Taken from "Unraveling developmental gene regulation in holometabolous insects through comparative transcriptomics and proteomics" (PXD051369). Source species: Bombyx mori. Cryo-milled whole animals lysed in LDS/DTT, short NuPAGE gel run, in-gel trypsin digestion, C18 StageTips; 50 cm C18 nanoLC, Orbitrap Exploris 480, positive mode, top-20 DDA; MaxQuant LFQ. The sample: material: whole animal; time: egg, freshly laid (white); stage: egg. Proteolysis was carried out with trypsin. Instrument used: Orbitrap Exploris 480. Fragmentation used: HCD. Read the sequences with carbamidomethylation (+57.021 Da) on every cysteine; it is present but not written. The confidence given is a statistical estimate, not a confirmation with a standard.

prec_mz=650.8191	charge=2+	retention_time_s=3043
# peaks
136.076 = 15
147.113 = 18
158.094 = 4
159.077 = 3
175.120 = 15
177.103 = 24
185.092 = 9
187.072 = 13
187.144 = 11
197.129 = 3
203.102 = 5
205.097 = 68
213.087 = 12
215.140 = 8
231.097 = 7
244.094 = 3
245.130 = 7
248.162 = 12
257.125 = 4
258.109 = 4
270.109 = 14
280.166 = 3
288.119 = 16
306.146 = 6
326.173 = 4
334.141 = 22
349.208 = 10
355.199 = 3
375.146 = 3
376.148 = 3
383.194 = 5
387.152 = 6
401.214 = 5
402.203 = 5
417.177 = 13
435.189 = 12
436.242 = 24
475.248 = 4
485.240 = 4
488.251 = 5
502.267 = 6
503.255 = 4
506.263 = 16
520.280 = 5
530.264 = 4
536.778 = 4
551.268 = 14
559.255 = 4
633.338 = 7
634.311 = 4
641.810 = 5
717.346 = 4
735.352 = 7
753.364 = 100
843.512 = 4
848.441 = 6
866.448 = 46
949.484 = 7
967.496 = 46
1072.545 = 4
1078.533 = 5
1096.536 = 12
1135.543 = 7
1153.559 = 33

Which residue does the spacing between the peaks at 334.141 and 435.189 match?
The residue mass of threonine (T) is 101.048, which matches the gap of 101.048.

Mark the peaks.
147.113 y1 +K; 248.162 y2 +T; 349.208 y3 +T; 436.242 y4 +S; 551.268 y5 +D; 753.364 y7 +TT; 866.448 y8 +L; 967.496 y9 +T; 1096.536 y10 +E; 1153.559 y11 +G; 205.097 b2 +FG; 334.141 b3 +E; 435.189 b4 +T; 634.311 y6-H2O; 735.352 y7-H2O; 848.441 y8-H2O; 949.484 y9-H2O; 475.248 y9-H2O 2+; 1078.533 y10-H2O; 1135.543 y11-H2O; 417.177 b4-H2O; 530.264 b5-H2O; 177.103 a2; 306.146 a3; 641.810 precursor-H2O 2+; 159.077 int. GE-CO; 185.092 int. TT-H2O; 187.072 int. GE; 187.144 int. TL-CO; 197.129 int. TL-H2O; 203.102 int. TT; 213.087 int. ET-H2O; 215.140 int. TL; 231.097 int. ET; 270.109 int. GET-H2O; 288.119 int. GET

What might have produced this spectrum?
FGETLTTDSTTK (0.99)

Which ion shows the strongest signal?
mz=753.364; ion=y7; description=the last 7 residues (TTDSTTK), charge 1+